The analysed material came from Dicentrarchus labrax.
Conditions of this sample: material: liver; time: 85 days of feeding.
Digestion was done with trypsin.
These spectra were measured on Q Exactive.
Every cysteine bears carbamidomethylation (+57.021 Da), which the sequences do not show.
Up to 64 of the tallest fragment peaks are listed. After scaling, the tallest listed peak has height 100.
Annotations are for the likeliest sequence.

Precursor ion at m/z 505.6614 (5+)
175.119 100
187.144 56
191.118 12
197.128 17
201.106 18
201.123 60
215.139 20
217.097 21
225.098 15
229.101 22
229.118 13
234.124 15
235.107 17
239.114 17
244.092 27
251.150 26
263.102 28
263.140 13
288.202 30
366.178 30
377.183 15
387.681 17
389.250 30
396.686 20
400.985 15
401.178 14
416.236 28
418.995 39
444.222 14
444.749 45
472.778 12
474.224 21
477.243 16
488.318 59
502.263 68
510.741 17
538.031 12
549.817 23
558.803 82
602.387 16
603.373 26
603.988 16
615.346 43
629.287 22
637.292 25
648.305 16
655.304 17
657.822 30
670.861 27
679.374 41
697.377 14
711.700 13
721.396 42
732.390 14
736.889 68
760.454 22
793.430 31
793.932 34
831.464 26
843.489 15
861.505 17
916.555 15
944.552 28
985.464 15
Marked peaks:
175.119 → y1
288.202 → y2
389.250 → y3
488.318 → y4
732.390 → y6
444.749 → y7^2+
502.263 → y8^2+
558.803 → y9^2+
615.346 → y10^2+
679.374 → y11^2+
736.889 → y12^2+
793.430 → y13^2+
603.988 → y15^3+
263.102 → b2
648.305 → b11^2+
670.861 → y11-NH3^2+
235.107 → a2
187.144 → internal TL-CO
197.128 → internal TL-H2O
201.123 → internal VT
215.139 → internal TL
225.098 → internal SH
229.118 → internal DL
239.114 → internal HT
244.092 → internal DQ
251.150 → internal LH
366.178 → internal DLH
401.178 → internal DRE
793.932 → y13^2+ isotope
Suggested sequence: FDLHTTSHIDQLLDREDVTLR
Match confidence: 99%
Other possibilities: none in contention
Modifications: none | Elemental formula: C109H174N32O37 | Calculated mass: 2523.2718 Da | Mass error: -0.5 ppm | Explained intensity: 60% | Source protein: Protein phosphatase 6 regulatory subunit 2 (ppp6r2a, A0A8P4KSE6) | Protein positions: 5-25 | Precursor neutral mass: 2523.271 Da | Order not shown by the fragments: F1-D2, L3-T6, S7-H8, E16-D17